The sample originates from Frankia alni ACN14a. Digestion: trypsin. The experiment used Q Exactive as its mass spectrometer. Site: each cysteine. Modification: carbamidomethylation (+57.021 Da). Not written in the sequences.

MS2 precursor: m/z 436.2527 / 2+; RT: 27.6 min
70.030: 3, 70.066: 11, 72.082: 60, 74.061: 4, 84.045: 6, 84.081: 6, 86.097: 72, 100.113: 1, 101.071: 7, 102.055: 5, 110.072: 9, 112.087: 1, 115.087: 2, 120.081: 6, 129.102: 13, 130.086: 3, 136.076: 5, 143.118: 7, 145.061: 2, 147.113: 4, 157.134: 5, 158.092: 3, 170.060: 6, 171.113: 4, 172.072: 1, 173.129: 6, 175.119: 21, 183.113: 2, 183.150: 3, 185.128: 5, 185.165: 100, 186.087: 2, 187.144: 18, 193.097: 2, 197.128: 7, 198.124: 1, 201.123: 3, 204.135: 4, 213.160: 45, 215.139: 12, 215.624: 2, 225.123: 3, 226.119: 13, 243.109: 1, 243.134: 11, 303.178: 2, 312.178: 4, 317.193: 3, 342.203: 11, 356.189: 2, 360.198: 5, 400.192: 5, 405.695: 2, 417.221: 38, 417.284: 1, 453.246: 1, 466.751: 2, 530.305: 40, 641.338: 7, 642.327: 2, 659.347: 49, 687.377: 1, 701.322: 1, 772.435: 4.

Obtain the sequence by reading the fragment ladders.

Neutral precursor mass: 870.491 Da, from m/z 436.2527 at charge 2+.

The y series goes from the C-terminus, and its starting value is water plus a proton (19.018):
y1 175.119: +156.101 = R
y2 303.178: +128.059 = Q
y3 360.198: +57.020 = G
y4 417.221: +57.023 = G
y5 530.305: +113.084 = L/I
y6 659.347: +129.042 = E
y7 772.435: +113.088 = L/I
Between the last y ion and the whole peptide (MH+): 99.06 = V

b fragments, read from the N-terminus, starting with one proton (1.007):
b2 213.160: +212.153 = possibly L/I + V
b3 342.203: +129.043 = E

The spectrum matches VLELGGQR, whose calculated mass is 870.492 Da. The ladders do not distinguish L from I.

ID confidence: 0.99
What each peak is: 72.082 (V immonium) | 84.045 (E-H2O immonium) | 86.097 (L/I immonium) | 101.071 (Q immonium) | 102.055 (E immonium) | 112.087 (R-NH3 immonium) | 143.118 (int LG-CO) | 158.092 (y1-NH3+) | 171.113 (int LG) | 175.119 (y1+) | 185.165 (a2+) | 186.087 (int GQ) | 213.160 (b2+) | 215.139 (int LE-CO) | 225.123 (int LE-H2O) | 243.109 (int GGQ) | 243.134 (int LE) | 303.178 (y2+) | 342.203 (b3+) | 360.198 (y3+) | 400.192 (y4-NH3+) | 417.221 (y4+) | 530.305 (y5+) | 641.338 (y6-H2O+) | 642.327 (y6-NH3+) | 659.347 (y6+) | 772.435 (y7+)